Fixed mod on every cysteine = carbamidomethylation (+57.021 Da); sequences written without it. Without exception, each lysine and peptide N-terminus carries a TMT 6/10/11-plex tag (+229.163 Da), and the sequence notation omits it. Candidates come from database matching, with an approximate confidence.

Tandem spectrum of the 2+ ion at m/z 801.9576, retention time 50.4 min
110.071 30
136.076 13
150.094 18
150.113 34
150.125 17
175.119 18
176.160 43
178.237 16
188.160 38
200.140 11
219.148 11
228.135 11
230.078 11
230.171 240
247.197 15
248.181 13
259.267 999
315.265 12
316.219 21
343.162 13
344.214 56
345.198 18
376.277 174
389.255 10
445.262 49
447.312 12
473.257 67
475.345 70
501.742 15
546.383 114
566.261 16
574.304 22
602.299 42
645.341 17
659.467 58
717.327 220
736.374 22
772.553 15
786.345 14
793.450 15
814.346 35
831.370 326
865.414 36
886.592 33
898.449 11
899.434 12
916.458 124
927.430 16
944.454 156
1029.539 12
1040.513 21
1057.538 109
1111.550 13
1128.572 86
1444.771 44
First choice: NEEDNIIAVK, very strong
PTMs: only the fixed ones
Molecular formula: C64[13C]8H121N15[15N]2O23
Calculated mass: 1601.9030 Da
Precursor mass error: -1.5 ppm
Matched intensity: 59%
Cleavages seen: 9 of 9
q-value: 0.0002
From protein: Uncharacterized protein YwsA (ywsA, P96728)
Species: Bacillus subtilis
Fragment assignments: y1 376.277, y2 475.345, y3 546.383, y4 659.467, y5 772.553, y6 886.592, b1 344.214, b2 473.257, b3 602.299, b4 717.327, b5 831.370, b6 944.454, b7 1057.538, b8 1128.572, b5-NH3 814.346, b6-NH3 927.430, b7-NH3 1040.513, b8-NH3 1111.550, a1 316.219, a2 445.262, a3 574.304, a6 916.458, a7 1029.539, parent-NH3(2+) 793.450, internal NI-CO 200.140, internal NI 228.135, internal DN 230.078, internal DNI 343.162, intact tag 230.171

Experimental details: Sample: Bacillus subtilis PY79. Protease used: trypsin. The instrument was Orbitrap Fusion.